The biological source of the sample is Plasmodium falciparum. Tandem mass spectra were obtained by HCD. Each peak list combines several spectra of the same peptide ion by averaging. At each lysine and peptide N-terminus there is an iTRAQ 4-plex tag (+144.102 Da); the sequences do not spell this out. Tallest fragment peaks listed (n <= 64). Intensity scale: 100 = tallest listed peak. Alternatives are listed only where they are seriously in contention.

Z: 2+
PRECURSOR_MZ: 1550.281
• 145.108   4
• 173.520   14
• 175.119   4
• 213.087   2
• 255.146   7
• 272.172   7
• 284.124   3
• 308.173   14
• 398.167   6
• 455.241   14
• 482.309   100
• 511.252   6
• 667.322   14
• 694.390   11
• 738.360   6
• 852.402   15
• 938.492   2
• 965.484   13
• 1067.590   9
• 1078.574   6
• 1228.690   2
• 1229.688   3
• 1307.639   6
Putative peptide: YFPDANLINDPNLNEGTPYLPDPLPR, 0.99
Molecular formula: C139[13C]3H211N34[15N]O43; Monoisotopic mass: 3098.5471 Da; Explained intensity: 92%; Bonds covered: 13 of 25; Order taken from the database: P3-D4, N9-D10, P11-T17, P18-L20, P21-D22, P23-L24
Ion assignments: {"145.108": "intact tag", "175.119": "y1", "213.087": "int PD", "255.146": "y2-NH3", "272.172": "y2", "284.124": "int PDA", "308.173": "b1", "398.167": "int PDAN", "455.241": "b2", "482.309": "y4", "511.252": "int PDANL", "667.322": "b4", "694.390": "y6", "738.360": "b5", "852.402": "b6", "965.484": "b7", "1067.590": "y9", "1078.574": "b8", "1307.639": "b10"}